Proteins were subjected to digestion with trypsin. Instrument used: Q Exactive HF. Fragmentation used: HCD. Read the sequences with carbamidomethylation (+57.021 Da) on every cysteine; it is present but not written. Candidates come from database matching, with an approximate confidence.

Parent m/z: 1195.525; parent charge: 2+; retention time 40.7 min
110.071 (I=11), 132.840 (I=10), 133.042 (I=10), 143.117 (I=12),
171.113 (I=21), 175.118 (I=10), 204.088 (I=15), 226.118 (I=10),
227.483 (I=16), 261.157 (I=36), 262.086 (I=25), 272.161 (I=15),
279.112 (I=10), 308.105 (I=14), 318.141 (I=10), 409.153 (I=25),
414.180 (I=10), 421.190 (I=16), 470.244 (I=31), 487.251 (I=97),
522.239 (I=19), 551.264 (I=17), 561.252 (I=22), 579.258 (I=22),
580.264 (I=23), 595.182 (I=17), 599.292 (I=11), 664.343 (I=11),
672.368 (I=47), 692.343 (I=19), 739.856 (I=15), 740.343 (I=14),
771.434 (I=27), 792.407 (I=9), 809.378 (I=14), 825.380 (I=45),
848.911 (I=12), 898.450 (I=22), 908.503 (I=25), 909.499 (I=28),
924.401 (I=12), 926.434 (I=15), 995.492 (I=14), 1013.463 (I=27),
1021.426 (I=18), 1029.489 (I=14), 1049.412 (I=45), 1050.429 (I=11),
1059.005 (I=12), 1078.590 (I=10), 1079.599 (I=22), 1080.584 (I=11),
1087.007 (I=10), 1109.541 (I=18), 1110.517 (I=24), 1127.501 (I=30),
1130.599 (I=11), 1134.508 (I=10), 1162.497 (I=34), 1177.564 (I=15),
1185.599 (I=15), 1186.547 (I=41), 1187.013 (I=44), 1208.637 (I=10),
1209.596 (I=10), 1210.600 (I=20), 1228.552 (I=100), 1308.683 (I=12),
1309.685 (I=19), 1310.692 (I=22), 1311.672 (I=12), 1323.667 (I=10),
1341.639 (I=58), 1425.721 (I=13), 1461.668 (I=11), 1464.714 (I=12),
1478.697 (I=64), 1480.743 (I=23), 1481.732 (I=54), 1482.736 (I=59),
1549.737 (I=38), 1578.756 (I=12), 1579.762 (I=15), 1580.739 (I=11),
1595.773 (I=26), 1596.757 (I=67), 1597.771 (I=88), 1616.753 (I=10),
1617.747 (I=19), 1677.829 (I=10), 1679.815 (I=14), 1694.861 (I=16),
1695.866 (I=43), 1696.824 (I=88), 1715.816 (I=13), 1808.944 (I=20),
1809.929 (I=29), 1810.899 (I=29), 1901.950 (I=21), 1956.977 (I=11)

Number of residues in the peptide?
A total of 21 residues.

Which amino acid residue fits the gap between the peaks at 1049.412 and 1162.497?
Spacing 113.085 -> leucine or isoleucine (L/I), residue mass 113.084.

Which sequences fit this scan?
GCDFDVFAHITNSTPEEHTGR
ID confidence: 0.99

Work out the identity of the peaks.
110.071 imm H
133.042 imm C(cam)
175.118 y1
470.244 y4
595.182 b5
599.292 y5
739.856 y13++
825.380 y7
848.911 y15++
898.450 y16++
926.434 y8
1013.463 y9
1021.426 a9
1029.489 y18++
1049.412 b9
1087.007 y19++
1127.501 y10
1134.508 a10
1162.497 b10
1187.013 precursor-NH3++
1228.552 y11
1341.639 y12
1461.668 y13-NH3
1478.697 y13
1549.737 y14
1696.824 y15

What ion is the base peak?
The ion y11 gives the peak at m/z 1228.552; it corresponds to the last 11 residues (TNSTPEEHTGR), charge 1+.